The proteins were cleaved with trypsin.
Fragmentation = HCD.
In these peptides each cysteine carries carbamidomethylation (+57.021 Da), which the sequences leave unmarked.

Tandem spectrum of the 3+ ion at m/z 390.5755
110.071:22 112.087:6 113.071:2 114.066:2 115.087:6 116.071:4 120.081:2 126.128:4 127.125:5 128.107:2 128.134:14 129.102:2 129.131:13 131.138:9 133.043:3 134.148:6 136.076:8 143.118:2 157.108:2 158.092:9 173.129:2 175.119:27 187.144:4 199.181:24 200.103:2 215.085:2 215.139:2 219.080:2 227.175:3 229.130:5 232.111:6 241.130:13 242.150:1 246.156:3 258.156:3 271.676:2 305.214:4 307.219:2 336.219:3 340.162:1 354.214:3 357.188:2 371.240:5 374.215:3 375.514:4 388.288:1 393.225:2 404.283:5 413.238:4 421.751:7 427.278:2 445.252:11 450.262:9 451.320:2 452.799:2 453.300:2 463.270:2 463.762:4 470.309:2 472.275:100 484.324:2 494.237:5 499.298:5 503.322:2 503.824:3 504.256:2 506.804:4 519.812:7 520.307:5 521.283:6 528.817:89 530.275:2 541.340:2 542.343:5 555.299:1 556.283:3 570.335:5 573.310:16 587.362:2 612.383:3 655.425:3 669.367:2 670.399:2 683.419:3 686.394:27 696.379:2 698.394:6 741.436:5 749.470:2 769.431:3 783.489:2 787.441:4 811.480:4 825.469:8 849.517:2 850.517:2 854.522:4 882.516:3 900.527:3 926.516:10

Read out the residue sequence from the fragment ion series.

Given a precursor m/z of 390.5755 and a charge of 3+, the neutral mass equals 1168.705 Da.

y series, read from the C-terminus, starting from water plus a proton (19.018):
y1 175.119: +156.101 = R
y2 246.156: +71.037 = A
y3 374.215: +128.059 = Q
y4 445.252: +71.037 = A
y5 573.310: +128.058 = Q
y6 686.394: +113.084 = L/I
MH+ - last y ion: 483.32 = an open gap

Start at 1.007 (a proton) and follow the b series from the N-terminus:
b2 227.175: +226.168 = a mass that would fit L/I + L/I
b4 484.324: +257.149 = maybe E + K, or R + T; order not shown

Putting the steps together: [226.168 Da][257.149 Da]LQAQAR. This is not a full sequence. Any L could be I.

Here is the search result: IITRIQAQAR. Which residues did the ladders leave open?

226.168: II, 226.168 by calculation
257.149: TR, 257.149 by calculation
Calculated mass 1168.704 Da; observed 1168.705 Da.

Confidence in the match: very high
Assignments: [(472.28, "y(8)++"), (528.82, "y(9)++"), (175.12, "y(1)"), (686.39, "y(6)"), (199.18, "a(2)"), (573.31, "y(5)"), (445.25, "y(4)"), (926.52, "y(8)-NH3"), (158.09, "y(1)-NH3"), (825.47, "y(7)-NH3"), (421.75, "y(7)++"), (519.81, "y(9)-H2O++"), (112.09, "imm. R-NH3"), (229.13, "y(2)-NH3"), (499.30, "int. TRIQ"), (371.24, "int. ITR"), (520.31, "y(9)-NH3++"), (413.24, "y(7)-NH3++"), (463.76, "y(8)-NH3++"), (187.14, "int. IT-CO"), (556.28, "y(5)-NH3"), (374.22, "y(3)"), (258.16, "int. TR"), (246.16, "y(2)"), (227.18, "b(2)"), (463.27, "y(8)-H2O++"), (200.10, "int. QA"), (215.14, "int. IT"), (484.32, "b(4)"), (357.19, "y(3)-NH3"), (669.37, "y(6)-NH3"), (157.11, "y(1)-H2O"), (242.15, "int. IQ")]